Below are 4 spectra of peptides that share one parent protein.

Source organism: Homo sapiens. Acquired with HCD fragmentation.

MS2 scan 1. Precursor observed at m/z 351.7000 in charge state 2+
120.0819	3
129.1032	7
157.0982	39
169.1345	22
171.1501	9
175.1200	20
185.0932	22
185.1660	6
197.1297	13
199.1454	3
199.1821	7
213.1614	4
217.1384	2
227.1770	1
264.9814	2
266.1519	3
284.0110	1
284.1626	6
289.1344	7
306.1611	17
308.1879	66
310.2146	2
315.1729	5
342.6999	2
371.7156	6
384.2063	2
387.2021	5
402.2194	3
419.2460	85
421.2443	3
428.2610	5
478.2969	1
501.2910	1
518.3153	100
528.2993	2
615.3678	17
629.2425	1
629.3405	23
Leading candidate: SPVLMR
Posterior probability: 90%
Fragment annotation:
120.0819	3	unknown
129.1032	7	unknown
157.0982	39	a2
169.1345	22	int PV-CO
171.1501	9	unknown
175.1200	20	y1
185.0932	22	b2
185.1660	6	int VL-CO
197.1297	13	int PV
199.1454	3	unknown
199.1821	7	unknown
213.1614	4	int VL
217.1384	2	unknown
227.1770	1	unknown
264.9814	2	unknown
266.1519	3	b3-H2O
284.0110	1	unknown
284.1626	6	b3
289.1344	7	y2-NH3
306.1611	17	y2
308.1879	66	y5^2+
310.2146	2	int PVL
315.1729	5	unknown
342.6999	2	p-H2O^2+
371.7156	6	unknown
384.2063	2	unknown
387.2021	5	unknown
402.2194	3	y3-NH3
419.2460	85	y3
421.2443	3	unknown
428.2610	5	unknown
478.2969	1	unknown
501.2910	1	y4-NH3
518.3153	100	y4
528.2993	2	unknown
615.3678	17	y5
629.2425	1	unknown
629.3405	23	unknown

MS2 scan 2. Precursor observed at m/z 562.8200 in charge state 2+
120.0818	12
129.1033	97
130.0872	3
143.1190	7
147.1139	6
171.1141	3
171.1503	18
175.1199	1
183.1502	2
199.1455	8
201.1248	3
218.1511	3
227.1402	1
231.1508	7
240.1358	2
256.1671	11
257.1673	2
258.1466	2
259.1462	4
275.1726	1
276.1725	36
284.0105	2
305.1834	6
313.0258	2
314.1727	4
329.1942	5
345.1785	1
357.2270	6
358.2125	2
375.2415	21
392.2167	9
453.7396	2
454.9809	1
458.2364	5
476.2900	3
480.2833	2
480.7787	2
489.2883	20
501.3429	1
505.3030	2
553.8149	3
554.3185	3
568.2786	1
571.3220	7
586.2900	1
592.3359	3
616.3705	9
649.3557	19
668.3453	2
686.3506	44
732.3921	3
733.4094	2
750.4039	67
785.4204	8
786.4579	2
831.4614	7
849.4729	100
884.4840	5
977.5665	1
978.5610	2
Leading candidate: FKVTGSLSSAK
Posterior probability: 90%
Fragment annotation:
120.0818	12	imm(F)
129.1033	97	y1-H2O
130.0872	3	y1-NH3
143.1190	7	unknown
147.1139	6	y1
171.1141	3	unknown
171.1503	18	unknown
175.1199	1	unknown
183.1502	2	unknown
199.1455	8	unknown
201.1248	3	y2-NH3
218.1511	3	y2
227.1402	1	unknown
231.1508	7	unknown
240.1358	2	int VTG-H2O
256.1671	11	unknown
257.1673	2	unknown
258.1466	2	int VTG
259.1462	4	b2-NH3
275.1726	1	unknown
276.1725	36	b2
284.0105	2	unknown
305.1834	6	y3
313.0258	2	unknown
314.1727	4	unknown
329.1942	5	unknown
345.1785	1	int VTGS
357.2270	6	b3-H2O
358.2125	2	b3-NH3
375.2415	21	b3
392.2167	9	y4
453.7396	2	unknown
454.9809	1	unknown
458.2364	5	unknown
476.2900	3	b4
480.2833	2	y10-H2O^2+
480.7787	2	y10-NH3^2+
489.2883	20	y10^2+
501.3429	1	unknown
505.3030	2	y5
553.8149	3	p-H2O^2+
554.3185	3	p-H2O^2+ M+1
568.2786	1	unknown
571.3220	7	unknown
586.2900	1	unknown
592.3359	3	y6
616.3705	9	unknown
649.3557	19	y7
668.3453	2	unknown
686.3506	44	unknown
732.3921	3	y8-H2O
733.4094	2	unknown
750.4039	67	y8
785.4204	8	unknown
786.4579	2	unknown
831.4614	7	y9-H2O
849.4729	100	y9
884.4840	5	unknown
977.5665	1	y10
978.5610	2	unknown

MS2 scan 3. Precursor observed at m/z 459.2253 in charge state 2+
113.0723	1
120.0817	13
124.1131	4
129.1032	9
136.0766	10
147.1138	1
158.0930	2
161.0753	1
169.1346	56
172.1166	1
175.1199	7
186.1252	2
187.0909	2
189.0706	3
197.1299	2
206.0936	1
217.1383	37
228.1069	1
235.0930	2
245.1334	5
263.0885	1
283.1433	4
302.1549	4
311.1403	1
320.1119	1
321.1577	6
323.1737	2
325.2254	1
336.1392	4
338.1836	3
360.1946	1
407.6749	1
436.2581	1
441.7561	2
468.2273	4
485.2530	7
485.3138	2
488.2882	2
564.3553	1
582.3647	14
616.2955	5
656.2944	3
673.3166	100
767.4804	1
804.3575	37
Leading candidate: LMGMFYR
Posterior probability: 99%
Fragment annotation:
113.0723	1	unknown
120.0817	13	imm(F)
124.1131	4	unknown
129.1032	9	unknown
136.0766	10	imm(Y)
147.1138	1	unknown
158.0930	2	y1-NH3
161.0753	1	int MG-CO
169.1346	56	unknown
172.1166	1	unknown
175.1199	7	y1
186.1252	2	unknown
187.0909	2	unknown
189.0706	3	int MG
197.1299	2	unknown
206.0936	1	unknown
217.1383	37	a2
228.1069	1	unknown
235.0930	2	unknown
245.1334	5	b2
263.0885	1	unknown
283.1433	4	int FY-CO
302.1549	4	b3
311.1403	1	int FY
320.1119	1	int MGM
321.1577	6	y2-NH3
323.1737	2	unknown
325.2254	1	unknown
336.1392	4	int GMF
338.1836	3	y2
360.1946	1	unknown
407.6749	1	unknown
436.2581	1	unknown
441.7561	2	unknown
468.2273	4	y3-NH3
485.2530	7	y3
485.3138	2	unknown
488.2882	2	unknown
564.3553	1	unknown
582.3647	14	unknown
616.2955	5	y4
656.2944	3	y5-NH3
673.3166	100	y5
767.4804	1	unknown
804.3575	37	y6

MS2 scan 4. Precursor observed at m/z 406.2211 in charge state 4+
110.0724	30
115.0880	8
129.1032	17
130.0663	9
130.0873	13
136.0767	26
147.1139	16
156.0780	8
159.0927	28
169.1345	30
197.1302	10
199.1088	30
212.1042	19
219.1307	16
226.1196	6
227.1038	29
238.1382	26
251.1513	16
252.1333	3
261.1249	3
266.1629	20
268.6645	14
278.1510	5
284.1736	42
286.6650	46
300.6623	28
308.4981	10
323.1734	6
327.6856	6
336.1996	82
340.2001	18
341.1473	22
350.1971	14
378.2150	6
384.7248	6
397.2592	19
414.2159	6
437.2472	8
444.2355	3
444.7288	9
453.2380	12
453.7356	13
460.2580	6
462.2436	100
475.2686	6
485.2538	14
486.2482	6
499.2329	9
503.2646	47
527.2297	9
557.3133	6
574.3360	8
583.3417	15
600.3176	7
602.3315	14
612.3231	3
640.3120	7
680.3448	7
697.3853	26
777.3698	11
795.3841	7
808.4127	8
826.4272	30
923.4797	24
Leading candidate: PNKYPVPENWLHK
Posterior probability: 99%
Fragment annotation:
110.0724	30	imm(H)
115.0880	8	unknown
129.1032	17	y1-H2O
130.0663	9	unknown
130.0873	13	y1-NH3
136.0767	26	imm(Y)
147.1139	16	y1
156.0780	8	unknown
159.0927	28	imm(W)
169.1345	30	int PV-CO
197.1302	10	int PV
199.1088	30	int PE-CO
212.1042	19	b2
219.1307	16	unknown
226.1196	6	unknown
227.1038	29	int PE
238.1382	26	unknown
251.1513	16	int LH
252.1333	3	b4^2+
261.1249	3	int YP
266.1629	20	y2-H2O
268.6645	14	unknown
278.1510	5	unknown
284.1736	42	y2
286.6650	46	unknown
300.6623	28	b5^2+
308.4981	10	y7^3+
323.1734	6	b3-NH3
327.6856	6	unknown
336.1996	82	unknown
340.2001	18	b3
341.1473	22	int PEN
350.1971	14	b6^2+
378.2150	6	unknown
384.7248	6	unknown
397.2592	19	y3
414.2159	6	int NWL
437.2472	8	unknown
444.2355	3	unknown
444.7288	9	unknown
453.2380	12	y7-H2O^2+
453.7356	13	y7-H2O^2+ M+1
460.2580	6	unknown
462.2436	100	y7^2+
475.2686	6	a4
485.2538	14	b4-H2O
486.2482	6	unknown
499.2329	9	unknown
503.2646	47	b4
527.2297	9	int PENW
557.3133	6	unknown
574.3360	8	unknown
583.3417	15	y4
600.3176	7	b5
602.3315	14	unknown
612.3231	3	unknown
640.3120	7	int PENWL
680.3448	7	unknown
697.3853	26	y5
777.3698	11	int PENWLH
795.3841	7	unknown
808.4127	8	y6-H2O
826.4272	30	y6
923.4797	24	y7

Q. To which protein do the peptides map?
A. Flap endonuclease 1 (FEN1, P39748).

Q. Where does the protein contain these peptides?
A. LMGMFYR (64-70), SPVLMR (187-192), PNKYPVPENWLHK (265-277), FKVTGSLSSAK (344-354).

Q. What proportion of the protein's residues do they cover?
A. The peptides include 37 of the 380 residues of the protein (10%).